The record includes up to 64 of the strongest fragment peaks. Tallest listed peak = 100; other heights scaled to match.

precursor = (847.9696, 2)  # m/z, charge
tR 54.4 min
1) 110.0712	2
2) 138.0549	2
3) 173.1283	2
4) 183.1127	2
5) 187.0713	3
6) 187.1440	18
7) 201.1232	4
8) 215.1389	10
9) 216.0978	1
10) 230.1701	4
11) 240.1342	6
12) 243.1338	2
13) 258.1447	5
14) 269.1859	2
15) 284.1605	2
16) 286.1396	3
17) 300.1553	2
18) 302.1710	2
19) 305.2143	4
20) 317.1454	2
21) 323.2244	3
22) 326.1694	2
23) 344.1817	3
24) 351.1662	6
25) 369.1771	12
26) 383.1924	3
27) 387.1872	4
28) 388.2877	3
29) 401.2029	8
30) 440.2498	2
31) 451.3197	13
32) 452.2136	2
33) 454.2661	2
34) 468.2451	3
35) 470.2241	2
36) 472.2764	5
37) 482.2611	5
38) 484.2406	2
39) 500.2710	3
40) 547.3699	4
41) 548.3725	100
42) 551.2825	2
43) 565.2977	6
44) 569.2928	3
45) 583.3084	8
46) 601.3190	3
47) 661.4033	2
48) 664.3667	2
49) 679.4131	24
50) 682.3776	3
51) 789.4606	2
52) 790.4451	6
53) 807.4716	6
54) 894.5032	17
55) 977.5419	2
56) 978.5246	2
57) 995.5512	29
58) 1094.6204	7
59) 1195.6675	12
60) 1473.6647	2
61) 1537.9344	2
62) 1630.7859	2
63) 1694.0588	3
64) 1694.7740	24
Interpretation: TIEGVTVTSQMPK(tmtpro)
Estimated confidence: almost certain
Elemental formula: C67[13C]7H128N16[15N]2O24S
Share of listed intensity explained: 77%
Bond coverage: 11 of 12
From protein: AP-3 complex subunit mu-2 (Ap3m2, P53678)
Residues: 304-316
Protein's organism: Rattus norvegicus
Measured neutral mass: 1693.925 Da
Residues whose order the peaks leave open: T1-I2
Assignments:
173.1283	internal VT-CO
183.1127	internal VT-H2O
187.0713	internal EG
187.1440	a2
201.1232	internal VT
215.1389	b2
216.0978	internal SQ
240.1342	internal GVT-H2O
243.1338	internal IE
258.1447	internal GVT
284.1605	internal TVT-H2O
286.1396	internal EGV
300.1553	internal IEG
302.1710	internal TVT
305.2143	cleaved tag
317.1454	internal TSQ
326.1694	b3-H2O
344.1817	b3
383.1924	b4-H2O
387.1872	internal EGVT
401.2029	b4
451.3197	y1
472.2764	a5
482.2611	b5-H2O
500.2710	b5
548.3725	y2
583.3084	b6-H2O
601.3190	b6
661.4033	y3-H2O
679.4131	y3
682.3776	b7-H2O
789.4606	y4-H2O
790.4451	y4-NH3
807.4716	y4
894.5032	y5
977.5419	y6-H2O
978.5246	y6-NH3
995.5512	y6
1094.6204	y7
1195.6675	y8

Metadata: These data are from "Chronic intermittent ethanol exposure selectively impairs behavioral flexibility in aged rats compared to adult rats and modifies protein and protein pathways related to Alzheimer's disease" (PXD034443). The specimen is from Rattus norvegicus. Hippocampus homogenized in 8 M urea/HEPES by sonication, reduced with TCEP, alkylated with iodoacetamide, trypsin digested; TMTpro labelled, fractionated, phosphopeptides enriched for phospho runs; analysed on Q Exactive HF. Recorded for this sample: material: hippocampus; time: young adult (8 weeks old at start); tmt mix: ethanol gavage and water gavage rats; fraction: 19. Proteins were cut into peptides with trypsin. Which instrument? Q Exactive HF.